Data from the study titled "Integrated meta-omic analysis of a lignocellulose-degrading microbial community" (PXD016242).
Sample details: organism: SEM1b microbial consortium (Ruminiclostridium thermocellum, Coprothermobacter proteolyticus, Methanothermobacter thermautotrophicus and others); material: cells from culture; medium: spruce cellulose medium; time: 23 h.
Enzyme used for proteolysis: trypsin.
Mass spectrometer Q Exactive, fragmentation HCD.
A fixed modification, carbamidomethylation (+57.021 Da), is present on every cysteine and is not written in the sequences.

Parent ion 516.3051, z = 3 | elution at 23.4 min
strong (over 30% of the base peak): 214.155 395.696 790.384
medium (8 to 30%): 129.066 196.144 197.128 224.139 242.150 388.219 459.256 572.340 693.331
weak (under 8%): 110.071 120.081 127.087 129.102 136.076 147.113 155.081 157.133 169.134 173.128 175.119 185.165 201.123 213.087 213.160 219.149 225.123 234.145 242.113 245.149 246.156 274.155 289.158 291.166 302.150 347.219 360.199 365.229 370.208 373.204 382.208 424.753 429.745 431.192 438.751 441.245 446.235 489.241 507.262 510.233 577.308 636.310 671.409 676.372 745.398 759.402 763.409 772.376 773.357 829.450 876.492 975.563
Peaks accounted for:
* 110.071 = Imm-H
* 129.102 = y1-H2O
* 147.113 = y1
* 234.145 = y2
* 289.158 = b5²⁺
* 291.166 = y3
* 347.219 = b3-H2O
* 365.229 = b3
* 370.208 = y4-H2O
* 373.204 = b7-H2O²⁺
* 382.208 = b7²⁺
* 388.219 = y4
* 429.745 = b8-H2O²⁺
* 438.751 = b8²⁺
* 441.245 = y5-H2O
* 459.256 = y5
* 572.340 = y6
* 577.308 = b5
* 671.409 = y7
* 676.372 = b6
* 745.398 = b7-H2O
* 763.409 = b7
* 876.492 = b8
* 975.563 = b9
Proposed sequence: KVHPDVSLVIAPGSK (99%)
PTMs: none | Molecular formula: C70H119N19O20 | Monoisotopic mass: 1545.8879 Da | Organism: Acetivibrio thermocellus | Precursor neutral mass: 1545.893 Da | Order not fixed by the main ion series: K1-H3, P4-D5
Probably co-isolated: QIPGFENAR (2+), giving y1 175.119, b2 242.150, y2 246.156, y3 360.199, y4 489.241, y5 636.310, y6 693.331, y7 790.384